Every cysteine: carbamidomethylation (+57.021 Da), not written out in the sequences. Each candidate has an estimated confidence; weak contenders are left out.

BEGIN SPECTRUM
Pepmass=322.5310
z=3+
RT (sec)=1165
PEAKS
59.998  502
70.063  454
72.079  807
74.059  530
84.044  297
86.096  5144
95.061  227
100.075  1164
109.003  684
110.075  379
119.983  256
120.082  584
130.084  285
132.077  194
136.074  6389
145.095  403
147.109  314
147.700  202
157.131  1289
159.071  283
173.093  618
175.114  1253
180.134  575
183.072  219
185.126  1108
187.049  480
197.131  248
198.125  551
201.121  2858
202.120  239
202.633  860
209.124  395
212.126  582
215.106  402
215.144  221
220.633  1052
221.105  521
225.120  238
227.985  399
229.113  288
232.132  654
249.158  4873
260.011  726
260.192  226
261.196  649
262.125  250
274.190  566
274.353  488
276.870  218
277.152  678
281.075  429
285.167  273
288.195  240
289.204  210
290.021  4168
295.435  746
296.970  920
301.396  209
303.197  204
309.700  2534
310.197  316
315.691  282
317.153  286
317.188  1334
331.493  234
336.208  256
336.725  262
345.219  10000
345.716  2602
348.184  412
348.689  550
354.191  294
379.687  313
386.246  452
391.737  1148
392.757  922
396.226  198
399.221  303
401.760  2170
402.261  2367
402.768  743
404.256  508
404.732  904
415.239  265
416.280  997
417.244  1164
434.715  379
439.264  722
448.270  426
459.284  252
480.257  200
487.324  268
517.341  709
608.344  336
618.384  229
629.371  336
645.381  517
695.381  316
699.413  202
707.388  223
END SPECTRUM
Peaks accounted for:
- 175.114: y1
- 404.256: y3
- 202.633: y3(2+)
- 517.341: y4
- 618.384: y5
- 309.700: y5(2+)
- 345.219: y6(2+)
- 401.760: y7(2+)
- 277.152: b2
- 348.184: b3
- 396.226: b7(2+)
- 386.246: y3-H2O
- 336.208: y6-H2O(2+)
- 392.757: y7-H2O(2+)
- 249.158: a2
- 157.131: int IA-CO
- 185.126: int IA
- 74.059: immonium T
- 86.096: immonium L/I
- 136.074: immonium Y
Assignment: YIATITKR, probability 98%
PTMs: none; Monoisotopic mass: 964.5706 Da; Error: +0.6 ppm; Matched intensity: 46%; Bond coverage: 6 of 7; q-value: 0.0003; Protein: NAD(P)H dehydrogenase (quinone) (L484_002936, W9SHP8)

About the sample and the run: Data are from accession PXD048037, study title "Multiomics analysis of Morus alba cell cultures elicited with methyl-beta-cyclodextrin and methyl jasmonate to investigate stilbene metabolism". Sampled organism(s): Morus alba. Peptides were generated by digestion with trypsin. The instrument in this experiment was 6550 iFunnel Q-TOF LC/MS; ions were fragmented by CID.